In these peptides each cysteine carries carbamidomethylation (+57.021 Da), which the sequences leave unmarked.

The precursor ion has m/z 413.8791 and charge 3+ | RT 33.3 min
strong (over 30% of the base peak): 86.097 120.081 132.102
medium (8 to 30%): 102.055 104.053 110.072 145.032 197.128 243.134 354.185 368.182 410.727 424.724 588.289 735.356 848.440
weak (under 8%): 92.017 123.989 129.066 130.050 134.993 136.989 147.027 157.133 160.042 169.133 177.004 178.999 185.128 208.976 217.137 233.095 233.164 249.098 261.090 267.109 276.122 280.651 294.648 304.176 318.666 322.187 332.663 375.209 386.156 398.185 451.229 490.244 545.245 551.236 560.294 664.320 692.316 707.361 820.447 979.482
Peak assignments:
132.102  y1 +L
185.128  b2 +AL
322.187  b3 +H
451.229  b4 +E
588.289  b5 +H
294.648  b5++
735.356  b6 +F
368.182  b6++
848.440  b7 +L
424.724  b7++
979.482  b8 +M
490.244  b8++
243.134  y2-H2O
304.176  b3-H2O
157.133  a2
560.294  a5
707.361  a6
820.447  a7
233.095  int. ME-CO
249.098  int. HE-H2O
261.090  int. ME
267.109  int. HE
551.236  int. HEHF
86.097  imm. L/I
102.055  imm. E
104.053  imm. M
110.072  imm. H
120.081  imm. F
Leading candidate: ALHEHFLMEL - 99%
Calculated mass: 1238.6118 Da
Precursor mass error: +3.0 ppm
Explained intensity: 79%
Source protein: Beta-lactamase (RIL182_02965, C7GA96)
Residues: 296-305
Organism: Roseburia intestinalis
Neutral mass: 1238.615 Da
Order not fixed by the main ion series: A1-L2

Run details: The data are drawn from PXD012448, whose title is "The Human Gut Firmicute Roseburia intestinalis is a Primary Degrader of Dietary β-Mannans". Taxon: Roseburia intestinalis L1-82. Conditions of this sample: strain: L1-82; genome: PRJNA30005; medium: YCFA with 0.5% glucose; time: mid-exponential phase. enzyme=trypsin. The mass spectrometer used was Q Exactive, with HCD as the fragmentation method.